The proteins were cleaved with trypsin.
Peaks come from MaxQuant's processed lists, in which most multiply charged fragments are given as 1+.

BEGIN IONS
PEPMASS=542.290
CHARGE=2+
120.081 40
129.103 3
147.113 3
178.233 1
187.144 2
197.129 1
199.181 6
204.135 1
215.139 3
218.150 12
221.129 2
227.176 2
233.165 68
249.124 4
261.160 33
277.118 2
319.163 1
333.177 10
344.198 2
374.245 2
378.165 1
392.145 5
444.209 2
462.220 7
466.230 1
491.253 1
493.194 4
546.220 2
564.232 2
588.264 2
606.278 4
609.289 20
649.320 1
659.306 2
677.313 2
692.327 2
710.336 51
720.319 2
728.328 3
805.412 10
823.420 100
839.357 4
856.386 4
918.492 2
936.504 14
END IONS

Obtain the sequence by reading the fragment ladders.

The precursor at m/z 542.290, charge 2+, has a neutral mass of 1082.565 Da.

y series | from C-terminus | start H2O + H+ (19.018):
y1 147.113: +128.095 = K
y2 218.150: +71.037 = A
y3 333.177: +115.027 = D
y4 462.220: +129.043 = E
y5 609.289: +147.069 = F
y6 710.336: +101.047 = T
y7 823.420: +113.084 = L/I
y8 936.504: +113.084 = L/I
Delta (MH+ - last y): 147.07 = F

For the b series, read from the N-terminus and start from a proton (1.007):
b2 261.160: +260.153 = a gap that may be F + L/I (this step gives no order)
b3 374.245: +113.085 = L/I

Matched to FLLTFEDAK, 1082.565 Da calc. The steps do not tell L from I, so the letters chosen there are not shown by the ladders.

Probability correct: 99%
Matched peaks: 823.420 is y7, 233.165 is a2, 710.336 is y6, 120.081 is immonium F, 261.160 is b2, 609.289 is y5, 936.504 is y8, 218.150 is y2, 333.177 is y3, 805.412 is y7-H2O, 462.220 is y4, 199.181 is int. LL-CO, 392.145 is int. FED, 493.194 is int. TFED, 249.124 is int. TF, 129.103 is y1-H2O, 147.113 is y1, 215.139 is int. LT, 227.176 is int. LL, 187.144 is int. LT-CO, 221.129 is int. TF-CO, 444.209 is y4-H2O, 374.245 is b3, 277.118 is int. FE, 692.327 is y6-H2O, 918.492 is y8-H2O, 378.165 is int. TFE, 491.253 is int. LTFE, 197.129 is int. LT-H2O